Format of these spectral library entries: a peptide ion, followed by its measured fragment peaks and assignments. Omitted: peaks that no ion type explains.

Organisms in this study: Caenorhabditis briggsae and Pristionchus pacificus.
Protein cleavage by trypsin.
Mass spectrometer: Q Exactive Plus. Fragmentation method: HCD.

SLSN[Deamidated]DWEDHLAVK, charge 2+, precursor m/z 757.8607
129.10:24 <y1-H2O>
130.09:14 <y1-NH3>
147.11:29 <y1>
173.13:100 <a2>
201.12:63 <b2>
317.22:16 <y3>
318.09:20 <int SN[Deamidated]D>
556.77:17 <y9^2+>
614.29:27 <y10^2+>
657.80:72 <y11^2+>
980.48:26 <y8-NH3>
997.51:26 <y8>
1227.56:21 <y10>
1314.60:45 <y11>
Estimated probability: 98%